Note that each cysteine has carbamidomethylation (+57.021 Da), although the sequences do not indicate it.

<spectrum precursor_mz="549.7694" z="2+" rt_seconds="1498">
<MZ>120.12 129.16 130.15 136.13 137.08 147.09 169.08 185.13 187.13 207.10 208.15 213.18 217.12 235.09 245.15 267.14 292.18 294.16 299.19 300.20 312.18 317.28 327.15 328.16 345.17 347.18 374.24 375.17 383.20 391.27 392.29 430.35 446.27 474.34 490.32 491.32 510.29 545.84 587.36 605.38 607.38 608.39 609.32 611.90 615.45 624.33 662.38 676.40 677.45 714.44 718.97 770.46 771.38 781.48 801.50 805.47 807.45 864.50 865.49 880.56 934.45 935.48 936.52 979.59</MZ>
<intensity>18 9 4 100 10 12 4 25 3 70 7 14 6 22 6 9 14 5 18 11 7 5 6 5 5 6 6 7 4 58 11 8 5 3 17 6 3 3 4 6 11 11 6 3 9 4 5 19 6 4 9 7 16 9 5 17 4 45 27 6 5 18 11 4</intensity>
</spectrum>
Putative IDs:
#1 YAGMADVPFK (99%)
Modified residues: none; Mass error: +2.4 ppm; Share of listed intensity explained: 51%; Bonds covered: 9 of 9; Protein: Replication factor C small subunit (Nmar_0240, A9A308); Residues: 96-105; Species: Nitrosopumilus maritimus; Residues whose order the peaks leave open: none
Fragment ions:
207.10	a2
391.27	y3
864.50	y8
865.49	y8 iso1
235.09	b2
676.40	y6
935.48	y9
120.12	imm. F
490.32	y4
805.47	b8
292.18	b3
147.09	y1
392.29	y3 iso1
936.52	y9 iso1
129.16	y1-H2O
491.32	y4 iso1
605.38	y5
677.45	y6 iso1
217.12	b2-H2O
374.24	y3-NH3
934.45	b9-H2O
807.45	y7
587.36	y5-H2O

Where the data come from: Taxon: Nitrosopumilus maritimus SCM1. Sample details: strain: SCM1; material: whole cells; medium: trace metal clean medium with 1 mM ammonia. Protease: trypsin. Spectra from Orbitrap Fusion. Fragment tolerance: 0.5 m/z.